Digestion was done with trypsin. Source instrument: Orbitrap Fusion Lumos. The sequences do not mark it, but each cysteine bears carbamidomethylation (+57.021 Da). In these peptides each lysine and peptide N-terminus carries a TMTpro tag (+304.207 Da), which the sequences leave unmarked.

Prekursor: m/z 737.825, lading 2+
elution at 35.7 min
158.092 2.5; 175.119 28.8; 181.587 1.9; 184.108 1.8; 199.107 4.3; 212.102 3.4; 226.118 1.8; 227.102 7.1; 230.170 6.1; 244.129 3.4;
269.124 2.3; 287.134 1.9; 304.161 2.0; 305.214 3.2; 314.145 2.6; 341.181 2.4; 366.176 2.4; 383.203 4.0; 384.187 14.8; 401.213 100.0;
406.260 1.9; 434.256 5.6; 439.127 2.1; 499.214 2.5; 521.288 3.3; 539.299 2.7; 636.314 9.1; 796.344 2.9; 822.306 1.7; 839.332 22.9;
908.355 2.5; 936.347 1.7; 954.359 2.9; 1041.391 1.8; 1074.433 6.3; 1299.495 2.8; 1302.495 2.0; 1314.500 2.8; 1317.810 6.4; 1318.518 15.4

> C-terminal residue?
Arginine, symbol R.

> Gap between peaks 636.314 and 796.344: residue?
With a residue mass of 160.031, cysteine (C) with carbamidomethylation matches the gap of 160.030.

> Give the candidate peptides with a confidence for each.
ESN[+0.9840]CYDPER
P(correct): 99%
Other possibilities: n/a

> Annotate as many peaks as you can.
158.092 -> y1-NH3; 175.119 -> y1; 199.107 -> int(PE-CO); 227.102 -> int(PE); 287.134 -> y2-NH3; 304.161 -> y2; 305.214 -> intact tag; 383.203 -> y3-H2O; 384.187 -> y3-NH3; 401.213 -> y3; 406.260 -> a1; 434.256 -> b1; 439.127 -> int(N[+0.9840]CY); 499.214 -> y4-NH3; 521.288 -> b2; 636.314 -> b3; 796.344 -> b4; 822.306 -> y6-NH3; 839.332 -> y6; 936.347 -> y7-H2O; 954.359 -> y7; 1041.391 -> y8; 1074.433 -> b6

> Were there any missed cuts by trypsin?
Missed sites: 0.

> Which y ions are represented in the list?
y1, y2, y3, y6, y7 and y8.

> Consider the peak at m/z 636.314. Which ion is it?
The peak at m/z 636.314 is the ion b3, which here means the first 3 residues (ESN), charge 1+.